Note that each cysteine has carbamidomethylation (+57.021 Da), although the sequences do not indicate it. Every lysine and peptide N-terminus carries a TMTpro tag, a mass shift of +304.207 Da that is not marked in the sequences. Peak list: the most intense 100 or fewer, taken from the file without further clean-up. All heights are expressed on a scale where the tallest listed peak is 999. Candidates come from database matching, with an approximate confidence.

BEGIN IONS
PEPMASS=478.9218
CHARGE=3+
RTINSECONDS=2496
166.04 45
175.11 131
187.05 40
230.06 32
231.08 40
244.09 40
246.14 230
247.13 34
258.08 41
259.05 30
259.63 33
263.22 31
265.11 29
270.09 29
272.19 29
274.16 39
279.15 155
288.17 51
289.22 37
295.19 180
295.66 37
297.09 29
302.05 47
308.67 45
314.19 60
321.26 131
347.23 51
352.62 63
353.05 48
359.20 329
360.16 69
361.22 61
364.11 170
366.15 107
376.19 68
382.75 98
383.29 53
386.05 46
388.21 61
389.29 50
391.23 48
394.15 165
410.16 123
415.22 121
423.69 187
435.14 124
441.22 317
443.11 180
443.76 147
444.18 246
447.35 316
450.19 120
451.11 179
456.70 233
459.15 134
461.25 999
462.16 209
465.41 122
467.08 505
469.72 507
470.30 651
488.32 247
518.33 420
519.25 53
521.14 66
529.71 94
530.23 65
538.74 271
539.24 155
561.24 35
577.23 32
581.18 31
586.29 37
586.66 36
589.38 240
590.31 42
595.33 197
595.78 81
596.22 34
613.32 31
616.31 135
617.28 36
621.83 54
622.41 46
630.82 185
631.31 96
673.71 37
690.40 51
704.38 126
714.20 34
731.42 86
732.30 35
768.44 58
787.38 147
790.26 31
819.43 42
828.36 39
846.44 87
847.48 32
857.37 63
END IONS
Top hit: AAAADDQEIAR
Estimated confidence: very strong, 99%
PTMs: only the fixed ones; Precursor mass error: +0.0 ppm; Share of listed intensity explained: 39%; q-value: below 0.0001; Protein match: Probable helicase HelY (KY5_1432c, A0A291Q3V7); Location: 683-693; Protein's organism: Streptomyces formicae; Observed mass: 1433.744 Da
Annotation:
470.30 → y_4-H2O
518.33 → b_3
359.20 → y_3
447.35 → b_2
538.74 → b_8²⁺
488.32 → y_4
589.38 → b_4
246.14 → y_2
595.33 → b_9²⁺
423.69 → y_7²⁺
630.82 → b_10²⁺
616.31 → y_5
459.15 → y_8²⁺
175.11 → y_1
704.38 → b_5
410.16 → b_6²⁺
465.41 → b_7-H2O²⁺
366.15 → y_6²⁺
846.44 → y_7
731.42 → y_6
360.16 → y_3 13C
376.19 → b_1
519.25 → b_3 13C
308.67 → y_5²⁺
590.31 → b_4 13C
819.43 → b_6
617.28 → y_5 13C
732.30 → y_6 13C
847.48 → y_7 13C

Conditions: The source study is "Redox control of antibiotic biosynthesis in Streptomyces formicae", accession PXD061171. The biological material was derived from Streptomyces formicae. Recorded for this sample: material: whole-cell biomass; medium: SFM agar; time: 5 days growth. Cleaved with trypsin. Setup: Orbitrap Eclipse, CID. MS2 resolution: low (0.5 m/z tolerance).